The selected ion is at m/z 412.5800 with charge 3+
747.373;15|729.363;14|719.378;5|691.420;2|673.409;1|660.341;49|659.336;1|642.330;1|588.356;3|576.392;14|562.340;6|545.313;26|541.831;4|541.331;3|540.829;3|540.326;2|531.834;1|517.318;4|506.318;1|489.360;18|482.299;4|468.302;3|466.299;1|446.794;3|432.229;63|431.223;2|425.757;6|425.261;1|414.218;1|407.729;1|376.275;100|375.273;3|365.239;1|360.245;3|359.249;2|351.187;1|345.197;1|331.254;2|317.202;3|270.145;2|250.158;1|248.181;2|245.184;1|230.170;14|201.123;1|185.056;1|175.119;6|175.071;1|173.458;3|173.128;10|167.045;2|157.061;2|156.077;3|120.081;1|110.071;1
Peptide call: (+229.16)-SDLDSLK(+229.16), probable
Mods: a TMT 6/10/11-plex tag on the N-terminus and a TMT 6/10/11-plex tag on K7
Chemical formula: C48[13C]8H96N10[15N]2O18
Mass error: +0.6 ppm
Share of listed intensity explained: 81%
Cleavages seen: 6 of 6
From protein: Triokinase/FMN cyclase (TKFC, Q3LXA3)
Location: 40-46
Protein's organism: Homo sapiens
Order taken from the database: none
Matched peaks: 376.28 y1 | 489.36 y2 | 245.18 y2++ | 576.39 y3 | 691.42 y4 | 317.20 b1 | 432.23 b2 | 545.31 b3 | 660.34 b4 | 747.37 b5 | 359.25 y1-NH3 | 673.41 y4-H2O | 414.22 b2-H2O | 642.33 b4-H2O | 729.36 b5-H2O | 517.32 a3 | 719.38 a5 | 173.13 internal SL-CO | 201.12 internal SL | 230.17 whole tag

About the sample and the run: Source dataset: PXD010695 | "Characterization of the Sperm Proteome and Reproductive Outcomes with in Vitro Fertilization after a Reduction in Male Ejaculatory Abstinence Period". Organism: Homo sapiens. The sample: material: sperm from semen; clinical group: normal. Protease: trypsin. Setup: Orbitrap Fusion, HCD.